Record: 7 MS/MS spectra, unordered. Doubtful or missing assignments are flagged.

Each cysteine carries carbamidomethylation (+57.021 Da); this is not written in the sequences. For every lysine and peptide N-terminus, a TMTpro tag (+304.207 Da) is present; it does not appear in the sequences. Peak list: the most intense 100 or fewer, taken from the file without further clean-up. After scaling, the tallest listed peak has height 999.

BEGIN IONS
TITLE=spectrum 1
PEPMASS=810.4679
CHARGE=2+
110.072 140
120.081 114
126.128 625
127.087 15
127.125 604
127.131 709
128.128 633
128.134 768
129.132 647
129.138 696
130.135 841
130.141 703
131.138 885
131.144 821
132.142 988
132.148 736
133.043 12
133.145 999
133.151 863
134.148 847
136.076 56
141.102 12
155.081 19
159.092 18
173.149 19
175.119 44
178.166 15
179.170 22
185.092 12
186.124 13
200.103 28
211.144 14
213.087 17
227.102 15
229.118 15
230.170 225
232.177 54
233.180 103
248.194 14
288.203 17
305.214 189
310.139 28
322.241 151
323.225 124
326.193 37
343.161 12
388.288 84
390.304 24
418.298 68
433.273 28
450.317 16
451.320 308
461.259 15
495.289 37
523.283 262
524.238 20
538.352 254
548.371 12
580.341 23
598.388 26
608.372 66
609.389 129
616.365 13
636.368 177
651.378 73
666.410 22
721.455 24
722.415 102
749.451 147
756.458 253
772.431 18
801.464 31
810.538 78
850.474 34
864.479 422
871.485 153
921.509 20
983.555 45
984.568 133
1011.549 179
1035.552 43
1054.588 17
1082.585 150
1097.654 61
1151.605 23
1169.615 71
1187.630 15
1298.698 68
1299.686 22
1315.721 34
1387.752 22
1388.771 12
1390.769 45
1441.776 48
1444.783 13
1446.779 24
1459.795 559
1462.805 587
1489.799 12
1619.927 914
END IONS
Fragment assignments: reporter ion = 133.145; reporter ion = 132.142; p = 1619.927; reporter ion = 131.138; reporter ion = 133.151; reporter ion = 134.148; reporter ion = 130.135; reporter ion = 131.144; reporter ion = 128.134; reporter ion = 132.148; reporter ion = 127.131; reporter ion = 130.141; reporter ion = 129.138; reporter ion = 129.132; reporter ion = 128.128; reporter ion = 126.128; reporter ion = 127.125; b4 = 864.479; y1 = 451.320; b1 = 523.283; y2 = 538.352; y4 = 756.458; intact tag = 305.214; b5 = 1011.549; b2 = 636.368; y5 = 871.485; b6 = 1082.585; b3 = 749.451; y6 = 984.568; y3 = 609.389; Imm-F = 120.081; b7 = 1169.615; a2 = 608.372; y7 = 1097.654; a5 = 983.555; a1 = 495.289; p-H2O^2 = 801.464; a3 = 721.455; b7-H2O = 1151.605; Imm-W = 159.092; a6 = 1054.588
Proposed sequence: W(+31.99)ILDFASK (confidence 0.90)
Monoisotopic mass: 1618.9216 Da | Explained intensity: 83% | Bonds covered: 7 of 7 | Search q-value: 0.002 | Taxon: Python bivittatus | Residues whose order the peaks leave open: none

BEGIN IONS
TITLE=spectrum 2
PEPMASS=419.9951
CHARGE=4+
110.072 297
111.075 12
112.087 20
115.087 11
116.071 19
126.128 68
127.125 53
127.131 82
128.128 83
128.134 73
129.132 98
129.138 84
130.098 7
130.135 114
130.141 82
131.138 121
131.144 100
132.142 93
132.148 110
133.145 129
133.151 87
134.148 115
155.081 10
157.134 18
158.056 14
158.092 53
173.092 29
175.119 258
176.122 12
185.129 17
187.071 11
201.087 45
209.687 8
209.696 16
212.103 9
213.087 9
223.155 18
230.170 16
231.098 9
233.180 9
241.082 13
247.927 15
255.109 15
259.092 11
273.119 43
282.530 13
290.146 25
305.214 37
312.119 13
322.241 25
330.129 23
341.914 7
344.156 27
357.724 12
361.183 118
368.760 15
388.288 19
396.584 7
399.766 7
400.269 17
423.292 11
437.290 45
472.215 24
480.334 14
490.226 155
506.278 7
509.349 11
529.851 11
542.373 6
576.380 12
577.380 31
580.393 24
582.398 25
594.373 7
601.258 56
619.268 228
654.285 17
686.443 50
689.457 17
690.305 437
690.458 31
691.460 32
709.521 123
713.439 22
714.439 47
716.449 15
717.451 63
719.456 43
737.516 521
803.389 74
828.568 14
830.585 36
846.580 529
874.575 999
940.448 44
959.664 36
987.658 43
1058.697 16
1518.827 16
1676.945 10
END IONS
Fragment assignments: b2 = 874.575; a2 = 846.580; b1 = 737.516; y6 = 690.305; Imm-H = 110.072; y1 = 175.119; y5 = 619.268; y4 = 490.226; reporter ion = 133.145; a1 = 709.521; reporter ion = 131.138; y3 = 361.183; reporter ion = 134.148; reporter ion = 130.135; reporter ion = 132.148; reporter ion = 131.144; reporter ion = 129.132; reporter ion = 132.142; reporter ion = 133.151; reporter ion = 129.138; reporter ion = 128.128; reporter ion = 130.141; reporter ion = 127.131; y7 = 803.389; reporter ion = 128.134; reporter ion = 126.128; y5-H2O = 601.258; y1-NH3 = 158.092; reporter ion = 127.125; internal AE = 201.087; y8 = 940.448; b3 = 987.658; y2-NH3 = 273.119; intact tag = 305.214; a3 = 959.664; internal AE-CO = 173.092; y3-NH3 = 344.156; y2 = 290.146; y4-H2O = 472.215; internal AEE = 330.129; Imm-R-NH3 = 112.087; internal IA-CO = 157.134; internal IA = 185.129; b4 = 1058.697; internal AEE-H2O = 312.119; internal EE-H2O = 241.082; y1 M+1 = 176.122; Imm-H M+1 = 111.075; internal EE = 259.092; internal AD = 187.071; b4^2 = 529.851; internal EE-CO = 231.098; b5^2 = 594.373; b5^3 = 396.584
Proposed sequence: KHIAEEADR (confidence 0.99)
Monoisotopic mass: 1675.9503 Da | Explained intensity: 87% | Bonds covered: 8 of 8 | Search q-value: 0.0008 | Residues whose order the peaks leave open: none

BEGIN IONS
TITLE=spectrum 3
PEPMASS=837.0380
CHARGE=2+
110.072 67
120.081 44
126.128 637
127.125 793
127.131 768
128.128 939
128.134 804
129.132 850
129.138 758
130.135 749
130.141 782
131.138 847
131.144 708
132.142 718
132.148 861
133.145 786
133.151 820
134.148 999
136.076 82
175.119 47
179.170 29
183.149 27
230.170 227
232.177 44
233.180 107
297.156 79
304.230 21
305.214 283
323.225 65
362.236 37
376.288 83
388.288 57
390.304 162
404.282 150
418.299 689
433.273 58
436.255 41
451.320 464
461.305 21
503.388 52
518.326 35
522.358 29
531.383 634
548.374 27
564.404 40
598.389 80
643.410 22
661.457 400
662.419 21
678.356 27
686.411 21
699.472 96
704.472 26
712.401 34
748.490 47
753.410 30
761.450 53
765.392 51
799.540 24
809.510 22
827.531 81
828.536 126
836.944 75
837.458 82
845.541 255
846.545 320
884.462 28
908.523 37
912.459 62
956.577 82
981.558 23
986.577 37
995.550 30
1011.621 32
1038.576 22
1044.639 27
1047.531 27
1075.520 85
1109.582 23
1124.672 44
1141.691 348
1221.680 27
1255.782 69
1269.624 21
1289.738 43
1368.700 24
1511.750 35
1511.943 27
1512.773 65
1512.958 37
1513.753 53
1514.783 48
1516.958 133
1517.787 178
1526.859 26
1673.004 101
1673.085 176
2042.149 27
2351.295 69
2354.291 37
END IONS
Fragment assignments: reporter ion = 134.148; reporter ion = 128.128; reporter ion = 132.148; reporter ion = 129.132; reporter ion = 131.138; reporter ion = 133.151; reporter ion = 128.134; reporter ion = 127.125; reporter ion = 133.145; reporter ion = 130.141; reporter ion = 127.131; reporter ion = 129.138; reporter ion = 130.135; reporter ion = 132.142; reporter ion = 131.144; b1 = 418.299; reporter ion = 126.128; b2 = 531.383; y1 = 451.320; y3 = 661.457; y8 = 1141.691; y5 M+1 = 846.545; intact tag = 305.214; y5 = 845.541; a1 = 390.304; b5 M+1 = 828.536; b4 = 699.472; y6-NH3 = 956.577; b5 = 827.531; internal PAQ = 297.156; a2 = 503.388; y4 = 748.490; y8-NH3 = 1124.672; y2 = 564.404; b7 = 1011.621; y7 = 1044.639; a5 = 799.540
Proposed sequence: IIPAQPSPLK at M+1 (confidence 0.99)
Monoisotopic mass: 1671.0580 Da | Explained intensity: 83% | Bonds covered: 9 of 9 | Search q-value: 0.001 | Taxon: Python bivittatus | Residues whose order the peaks leave open: none

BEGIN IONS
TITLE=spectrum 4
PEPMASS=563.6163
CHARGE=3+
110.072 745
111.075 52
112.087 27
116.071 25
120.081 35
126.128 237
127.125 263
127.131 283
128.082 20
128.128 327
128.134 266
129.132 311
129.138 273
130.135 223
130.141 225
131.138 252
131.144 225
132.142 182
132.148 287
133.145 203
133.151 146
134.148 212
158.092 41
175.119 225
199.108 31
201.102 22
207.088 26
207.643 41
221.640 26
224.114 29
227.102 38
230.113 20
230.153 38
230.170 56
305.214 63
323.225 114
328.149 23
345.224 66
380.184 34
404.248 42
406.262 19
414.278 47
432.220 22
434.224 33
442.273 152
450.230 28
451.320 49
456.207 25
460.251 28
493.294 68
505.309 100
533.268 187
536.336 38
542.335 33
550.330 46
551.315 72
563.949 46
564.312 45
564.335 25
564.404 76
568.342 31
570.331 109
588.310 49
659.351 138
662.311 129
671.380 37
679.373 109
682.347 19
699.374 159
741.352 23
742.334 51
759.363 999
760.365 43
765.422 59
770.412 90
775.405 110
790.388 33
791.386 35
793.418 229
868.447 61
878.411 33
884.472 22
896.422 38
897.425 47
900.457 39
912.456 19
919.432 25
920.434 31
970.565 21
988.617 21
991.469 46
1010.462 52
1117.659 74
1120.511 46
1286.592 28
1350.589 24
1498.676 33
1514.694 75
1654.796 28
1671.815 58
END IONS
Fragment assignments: Imm-H = 110.072; reporter ion = 128.128; reporter ion = 129.132; reporter ion = 132.148; reporter ion = 127.131; reporter ion = 129.138; reporter ion = 128.134; reporter ion = 127.125; reporter ion = 131.138; reporter ion = 126.128; y1 = 175.119; reporter ion = 130.141; reporter ion = 131.144; reporter ion = 130.135; reporter ion = 134.148; reporter ion = 133.145; reporter ion = 132.142; b3 = 699.374; b1 = 442.273; reporter ion = 133.151; y6 = 659.351; b2 = 570.331; b4 = 770.412; y3 = 345.224; intact tag = 305.214; Imm-H M+1 = 111.075; y5 = 588.310; a1 = 414.278; y1-NH3 = 158.092; a3 = 671.380; y7 = 790.388; a2 = 542.335; y4 = 460.251; b5^2 = 450.230; Imm-R-NH3 = 112.087; b1^2 = 221.640; y8 = 919.432; b3-NH3 = 682.347
Proposed sequence: HQEAEMAQN(+0.98)AVR (confidence 0.95)
Monoisotopic mass: 1687.8273 Da | Explained intensity: 60% | Bonds covered: 10 of 11 | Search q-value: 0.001 | Taxon: Python bivittatus | Residues whose order the peaks leave open: A10-V11

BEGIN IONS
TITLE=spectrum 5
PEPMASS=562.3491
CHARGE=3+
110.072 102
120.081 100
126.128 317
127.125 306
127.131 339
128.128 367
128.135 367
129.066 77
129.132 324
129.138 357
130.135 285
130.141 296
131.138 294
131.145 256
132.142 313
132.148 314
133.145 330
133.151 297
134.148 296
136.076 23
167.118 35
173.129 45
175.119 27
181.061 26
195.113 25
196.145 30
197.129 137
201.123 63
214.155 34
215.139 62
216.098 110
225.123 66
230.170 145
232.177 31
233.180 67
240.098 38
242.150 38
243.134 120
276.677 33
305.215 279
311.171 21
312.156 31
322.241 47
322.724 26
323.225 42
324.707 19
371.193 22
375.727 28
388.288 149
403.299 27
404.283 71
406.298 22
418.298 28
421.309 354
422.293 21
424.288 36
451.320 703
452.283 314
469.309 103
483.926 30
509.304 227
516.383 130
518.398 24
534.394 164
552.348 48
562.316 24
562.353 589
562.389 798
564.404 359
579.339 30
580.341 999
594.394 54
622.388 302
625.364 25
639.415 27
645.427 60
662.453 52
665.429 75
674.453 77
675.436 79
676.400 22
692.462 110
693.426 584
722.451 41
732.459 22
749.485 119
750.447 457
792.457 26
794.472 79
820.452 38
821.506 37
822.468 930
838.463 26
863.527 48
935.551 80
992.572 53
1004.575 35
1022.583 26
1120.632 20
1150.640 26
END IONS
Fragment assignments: y1 = 451.320; b4 = 750.447; reporter ion = 128.128; reporter ion = 128.135; y2 = 564.404; reporter ion = 129.138; reporter ion = 127.131; reporter ion = 133.145; reporter ion = 129.132; reporter ion = 126.128; reporter ion = 132.148; b1 = 452.283; reporter ion = 132.142; reporter ion = 127.125; b3 = 622.388; reporter ion = 133.151; reporter ion = 130.141; reporter ion = 134.148; reporter ion = 131.138; reporter ion = 130.135; intact tag = 305.215; reporter ion = 131.145; b2 = 509.304; y3 = 692.462; Imm-F = 120.081; y3-NH3 = 675.436; y3-H2O = 674.453; a3 = 594.394; b6 = 992.572; b5 = 863.527; a4 = 722.451; y4 = 821.506; a1 = 424.288; internal QLE = 371.193; b7 = 1120.632
Proposed sequence: FGLQLEQLK at M+1 (confidence 0.99)
Monoisotopic mass: 1683.0216 Da | Explained intensity: 53% | Bonds covered: 8 of 8 | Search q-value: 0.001 | Taxon: Python bivittatus | Residues whose order the peaks leave open: none

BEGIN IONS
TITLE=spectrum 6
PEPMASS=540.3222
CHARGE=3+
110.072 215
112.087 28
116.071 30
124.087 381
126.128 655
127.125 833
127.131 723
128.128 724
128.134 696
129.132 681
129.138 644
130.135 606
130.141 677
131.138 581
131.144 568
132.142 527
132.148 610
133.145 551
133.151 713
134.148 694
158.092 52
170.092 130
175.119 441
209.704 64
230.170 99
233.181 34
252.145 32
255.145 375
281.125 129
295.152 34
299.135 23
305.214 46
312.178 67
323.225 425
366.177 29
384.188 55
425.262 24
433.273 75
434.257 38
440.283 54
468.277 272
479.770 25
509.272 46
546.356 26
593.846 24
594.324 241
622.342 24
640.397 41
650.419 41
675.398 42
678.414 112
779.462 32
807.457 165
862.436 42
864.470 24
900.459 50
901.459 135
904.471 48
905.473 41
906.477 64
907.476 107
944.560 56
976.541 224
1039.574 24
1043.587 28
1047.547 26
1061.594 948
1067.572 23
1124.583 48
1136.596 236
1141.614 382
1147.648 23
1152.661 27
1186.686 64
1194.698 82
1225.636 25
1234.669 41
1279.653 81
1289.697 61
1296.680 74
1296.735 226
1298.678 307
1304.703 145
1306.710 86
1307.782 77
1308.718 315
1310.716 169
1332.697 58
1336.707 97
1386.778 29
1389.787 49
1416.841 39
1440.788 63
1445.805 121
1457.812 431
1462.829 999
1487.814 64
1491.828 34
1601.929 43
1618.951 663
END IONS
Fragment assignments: reporter ion = 127.125; reporter ion = 128.128; reporter ion = 127.131; reporter ion = 133.151; reporter ion = 128.134; reporter ion = 134.148; reporter ion = 129.132; reporter ion = 130.141; p = 1618.951; reporter ion = 126.128; reporter ion = 129.138; reporter ion = 132.148; reporter ion = 130.135; reporter ion = 131.138; reporter ion = 131.144; reporter ion = 133.145; reporter ion = 132.142; y1 = 175.119; Imm-H = 110.072; b5 = 1194.698; b6 = 1307.782; b1 = 433.273; y2 = 312.178; y7 = 1186.686; y1-NH3 = 158.092; intact tag = 305.214; y2-NH3 = 295.152; Imm-R-NH3 = 112.087; y7^2 = 593.846; y3 = 425.262
Proposed sequence: QKSP(+15.99)EIHR (confidence 0.40)

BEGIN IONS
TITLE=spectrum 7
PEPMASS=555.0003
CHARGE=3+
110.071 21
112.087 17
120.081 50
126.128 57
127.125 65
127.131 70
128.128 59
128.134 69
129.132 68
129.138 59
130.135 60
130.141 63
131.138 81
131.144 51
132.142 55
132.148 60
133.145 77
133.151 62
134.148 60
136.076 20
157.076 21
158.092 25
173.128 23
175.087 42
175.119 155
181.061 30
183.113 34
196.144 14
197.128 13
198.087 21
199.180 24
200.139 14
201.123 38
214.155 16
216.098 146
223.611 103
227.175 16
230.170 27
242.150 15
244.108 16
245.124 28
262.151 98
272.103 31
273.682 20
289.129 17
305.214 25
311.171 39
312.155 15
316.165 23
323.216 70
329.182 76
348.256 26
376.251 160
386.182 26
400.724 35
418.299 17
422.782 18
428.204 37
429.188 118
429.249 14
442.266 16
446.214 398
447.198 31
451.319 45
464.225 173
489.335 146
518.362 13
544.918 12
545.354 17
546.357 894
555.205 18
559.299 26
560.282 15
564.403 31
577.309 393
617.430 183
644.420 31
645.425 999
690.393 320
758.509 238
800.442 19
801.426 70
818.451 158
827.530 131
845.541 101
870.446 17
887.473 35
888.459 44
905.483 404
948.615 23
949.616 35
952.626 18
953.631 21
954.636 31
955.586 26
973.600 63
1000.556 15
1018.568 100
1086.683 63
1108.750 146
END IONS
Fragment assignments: b4 = 645.425; b3 = 546.357; y7 = 905.483; y3-H2O = 446.214; y4 = 577.309; y5 = 690.393; b5 = 758.509; a4 = 617.430; y3 = 464.225; b1 = 376.251; y6 = 818.451; y1 = 175.119; internal SQ = 216.098; b2 = 489.335; b6-H2O = 827.530; y3-H2O^2 = 223.611; b6 = 845.541; y8 = 1018.568; y2 = 262.151; reporter ion = 131.138; reporter ion = 133.145; internal LSQ = 329.182; y6-NH3 = 801.426; reporter ion = 127.131; reporter ion = 128.134; reporter ion = 129.132; reporter ion = 127.125; b7 = 973.600; reporter ion = 130.141; b8 = 1086.683; reporter ion = 133.151; reporter ion = 132.148; reporter ion = 134.148; reporter ion = 130.135; reporter ion = 129.138; reporter ion = 128.128; reporter ion = 126.128; reporter ion = 132.142; reporter ion = 131.144; y7-NH3 = 888.459; internal LSQ-H2O = 311.171; internal LS = 201.123; y6-H2O^2 = 400.724; y7-H2O = 887.473; internal LS-H2O = 183.113; y3-NH3 = 447.198; y2-NH3 = 245.124; a1 = 348.256; y4-H2O = 559.299; b7-H2O = 955.586; intact tag = 305.214; y1-NH3 = 158.092; internal LI-CO = 199.180; internal LS-CO = 173.128; internal IW(+15.99) = 316.165; internal SQ-H2O = 198.087; y6-H2O = 800.442; Imm-R-NH3 = 112.087; internal LSQL = 442.266; internal QL-CO = 214.155; internal LI = 227.175; y8-H2O = 1000.556; internal QL = 242.150; y4-NH3 = 560.282; internal LIW(+15.99) = 429.249; a3 = 518.362
Proposed sequence: ALGVLSQLIW(+15.99)SR (confidence 0.90)
Monoisotopic mass: 1661.9789 Da | Explained intensity: 87% | Bonds covered: 11 of 11 | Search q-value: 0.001 | Taxon: Python bivittatus | Residues whose order the peaks leave open: none

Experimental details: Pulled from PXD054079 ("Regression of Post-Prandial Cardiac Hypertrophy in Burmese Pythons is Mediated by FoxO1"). The origin of the sample is Python bivittatus. Digestion: trypsin. Instrument of acquisition: Q Exactive HF-X. The peak lists were processed by MaxQuant, which moves fragments of known charge to their 1+ m/z.